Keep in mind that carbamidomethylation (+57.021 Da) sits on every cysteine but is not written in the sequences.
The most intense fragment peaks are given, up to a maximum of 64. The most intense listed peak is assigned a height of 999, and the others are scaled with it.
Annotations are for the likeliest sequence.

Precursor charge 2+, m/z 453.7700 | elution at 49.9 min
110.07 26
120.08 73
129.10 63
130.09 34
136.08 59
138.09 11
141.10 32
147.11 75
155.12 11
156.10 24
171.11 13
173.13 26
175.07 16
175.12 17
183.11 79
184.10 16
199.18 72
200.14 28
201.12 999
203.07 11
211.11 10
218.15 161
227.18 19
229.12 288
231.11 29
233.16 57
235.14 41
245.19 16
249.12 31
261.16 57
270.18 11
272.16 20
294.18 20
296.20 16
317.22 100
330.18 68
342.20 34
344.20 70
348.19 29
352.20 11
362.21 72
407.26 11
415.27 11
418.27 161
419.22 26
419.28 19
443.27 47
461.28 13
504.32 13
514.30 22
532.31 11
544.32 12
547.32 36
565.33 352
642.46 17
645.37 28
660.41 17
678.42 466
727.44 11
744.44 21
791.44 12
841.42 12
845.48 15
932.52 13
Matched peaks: 147.11 y(1)+ +K, 218.15 y(2)+ +A, 317.22 y(3)+ +V, 418.27 y(4)+ +T, 565.33 y(5)+ +F, 678.42 y(6)+ +L, 229.12 b(2)+ +DL, 342.20 b(3)+ +L, 129.10 y(1)-H2O+, 130.09 y(1)-NH3+, 200.14 y(2)-H2O+, 547.32 y(5)-H2O+, 660.41 y(6)-H2O+, 211.11 b(2)-H2O+, 201.12 a(2)+, 171.11 internal VA, 199.18 internal LL-CO, 227.18 internal LL, 231.11 internal FT-H2O, 233.16 internal LF-CO, 249.12 internal FT, 261.16 internal LF, 272.16 internal TVA, 330.18 internal FTV-H2O, 344.20 internal LFT-H2O, 348.19 internal FTV, 362.21 internal LFT, 461.28 internal LFTV, 120.08 imm F
Call: DLLFTVAK
P(correct): 0.99
Mods: none
Mass error: +3.6 ppm
Intensity explained: 82%
Source protein: Eukaryotic translation initiation factor 3 subunit I (EIF3I, Q13347)
Taxon: Homo sapiens
Observed mass: 905.525 Da
Order not fixed by the main ion series: D1-L2

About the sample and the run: Origin (species): Homo sapiens. The method of fragmentation was HCD.